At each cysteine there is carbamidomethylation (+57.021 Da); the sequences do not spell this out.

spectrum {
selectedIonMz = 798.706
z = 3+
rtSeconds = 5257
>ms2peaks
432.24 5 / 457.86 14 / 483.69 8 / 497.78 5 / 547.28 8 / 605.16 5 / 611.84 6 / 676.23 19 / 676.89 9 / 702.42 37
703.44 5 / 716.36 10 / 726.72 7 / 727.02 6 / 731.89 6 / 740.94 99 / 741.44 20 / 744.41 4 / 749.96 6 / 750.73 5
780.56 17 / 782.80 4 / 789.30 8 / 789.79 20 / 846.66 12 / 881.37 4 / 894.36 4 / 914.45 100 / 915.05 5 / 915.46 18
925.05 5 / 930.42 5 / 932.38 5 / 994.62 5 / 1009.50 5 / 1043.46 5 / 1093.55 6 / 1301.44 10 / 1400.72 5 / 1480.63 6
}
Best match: FSAAMVHHIVEEEPDPSNWAK [99%]
Modifications: none
Formula: C107H156N28O33S
Species: Prymnesium parvum
Observed mass: 2393.096 Da
Residues whose order the peaks leave open: F1-A4, M5-V6, S17-K21
Marked peaks: [(457.86, "y8 2+"), (497.78, "b9 2+"), (547.28, "b10 2+"), (605.16, "y5"), (611.84, "b11 2+"), (676.23, "b12 2+"), (702.42, "y6"), (703.44, "y6 iso1"), (716.36, "a7"), (731.89, "b13-H2O 2+"), (740.94, "b13 2+"), (744.41, "b7"), (780.56, "b14-H2O 2+"), (789.79, "b14 2+"), (846.66, "b15 2+"), (881.37, "b8"), (894.36, "y15 2+"), (914.45, "y8"), (994.62, "b9"), (1009.50, "y17 2+"), (1043.46, "y9"), (1093.55, "b10"), (1301.44, "y11"), (1400.72, "y12"), (1480.63, "b13")]

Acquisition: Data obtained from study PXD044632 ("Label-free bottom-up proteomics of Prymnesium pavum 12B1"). The specimen is from Prymnesium parvum. Experimental condition: strain: 12B1; material: lyophilized cell pellet; extract: tryptic peptides (urea/SDS lysate). The proteins had been digested by trypsin. Data were collected with CID fragmentation on Orbitrap Fusion. Expect fragment mass errors of up to 0.5 m/z.